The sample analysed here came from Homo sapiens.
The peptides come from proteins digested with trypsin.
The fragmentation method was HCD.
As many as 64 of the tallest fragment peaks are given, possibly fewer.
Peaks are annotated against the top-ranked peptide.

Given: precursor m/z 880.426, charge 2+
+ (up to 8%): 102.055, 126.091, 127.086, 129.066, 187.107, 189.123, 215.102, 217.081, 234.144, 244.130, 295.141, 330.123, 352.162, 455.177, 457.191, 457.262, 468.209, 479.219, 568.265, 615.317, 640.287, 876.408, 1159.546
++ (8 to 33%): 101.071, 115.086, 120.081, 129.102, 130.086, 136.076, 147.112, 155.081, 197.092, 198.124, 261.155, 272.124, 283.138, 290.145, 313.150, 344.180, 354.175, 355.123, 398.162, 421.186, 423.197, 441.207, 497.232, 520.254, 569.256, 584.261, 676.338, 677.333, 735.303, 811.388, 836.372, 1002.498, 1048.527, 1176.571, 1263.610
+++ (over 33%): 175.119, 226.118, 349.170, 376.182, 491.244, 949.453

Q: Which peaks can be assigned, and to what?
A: y1 +R = 175.119 | y2 +D = 290.145 | y3 +M = 421.186 | y4 +V = 520.254 | y6 +GV = 676.338 | y7 +C(+57.02) = 836.372 | y8 +L = 949.453 | y9 +V = 1048.527 | y10 +Q = 1176.571 | y11 +S = 1263.610 | b2 +(+42.01)-TA = 215.102 | b3 +G = 272.124 | b5 +PQ = 497.232 | b6 +S = 584.261 | b8 +QV = 811.388 | y10-NH3 = 1159.546 | b2-H2O = 197.092 | b5-H2O = 479.219 | a2 = 187.107 | a3 = 244.130 | internal AGP = 226.118 | internal GPQ = 283.138 | internal PQS-H2O = 295.141 | internal PQS = 313.150 | internal AGPQ = 354.175 | internal PQSQ = 441.207 | Q immonium = 101.071

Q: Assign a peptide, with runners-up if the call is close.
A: (+42.01)-TAGPQSQVLC(+57.02)GVVMDR, almost certain, 99%

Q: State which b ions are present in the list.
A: b2, b3, b5, b6 and b8.

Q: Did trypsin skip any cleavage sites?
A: No.